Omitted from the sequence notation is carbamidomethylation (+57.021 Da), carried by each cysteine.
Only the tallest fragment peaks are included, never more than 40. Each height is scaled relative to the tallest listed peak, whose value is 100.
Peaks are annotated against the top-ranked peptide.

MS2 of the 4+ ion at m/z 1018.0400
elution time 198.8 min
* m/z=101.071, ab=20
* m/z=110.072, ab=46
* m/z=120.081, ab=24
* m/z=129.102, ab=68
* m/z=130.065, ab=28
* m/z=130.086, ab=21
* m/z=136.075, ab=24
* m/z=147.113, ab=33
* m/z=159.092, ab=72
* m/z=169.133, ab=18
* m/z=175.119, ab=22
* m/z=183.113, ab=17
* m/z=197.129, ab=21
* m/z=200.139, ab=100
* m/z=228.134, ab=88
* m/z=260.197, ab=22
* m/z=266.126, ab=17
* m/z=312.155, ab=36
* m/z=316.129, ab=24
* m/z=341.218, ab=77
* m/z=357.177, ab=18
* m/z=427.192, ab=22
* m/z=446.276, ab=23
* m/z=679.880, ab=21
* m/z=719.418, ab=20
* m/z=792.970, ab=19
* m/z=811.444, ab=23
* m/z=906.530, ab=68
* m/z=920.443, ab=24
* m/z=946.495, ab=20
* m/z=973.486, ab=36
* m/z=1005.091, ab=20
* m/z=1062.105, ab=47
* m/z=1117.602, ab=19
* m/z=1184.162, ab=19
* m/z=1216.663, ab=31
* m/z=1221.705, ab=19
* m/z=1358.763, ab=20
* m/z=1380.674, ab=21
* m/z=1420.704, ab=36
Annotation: 147.113 (y1 +K) | 260.197 (y2 +L) | 446.276 (y3 +W) | 920.443 (y6 +CWQ) | 1420.704 (y11) | 973.486 (y16²⁺) | 228.134 (b2 +NI) | 341.218 (b3 +L) | 719.418 (b6 +LHQ) | 906.530 (b16²⁺) | 1062.105 (b19²⁺ +PVD) | 129.102 (y1-H2O) | 130.086 (y1-NH3) | 200.139 (a2) | 169.133 (int(PV-CO)) | 197.129 (int(PV)) | 266.126 (int(HQ)) | 312.155 (int(DPV)) | 427.192 (int(PTNN)) | 101.071 (imm Q) | 110.072 (imm H) | 159.092 (imm W)
Top candidate: NILLHQLQSARPVILDPVDPTNNVSGDKICWQWLK via the M+1 peak
Conf.: 0.80
Neutral mass: 4068.131 Da (M+1 peak)

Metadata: The biological source of the sample is Homo sapiens. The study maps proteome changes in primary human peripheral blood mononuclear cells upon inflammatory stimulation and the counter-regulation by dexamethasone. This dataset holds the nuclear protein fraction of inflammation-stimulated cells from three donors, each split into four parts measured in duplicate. The sample: material: peripheral blood mononuclear cells; treatment: inflammatory stimulation; extract: nuclear proteins; method: Q Exactive LC-MS/MS. The digest was prepared with trypsin. The data were collected using HCD fragmentation.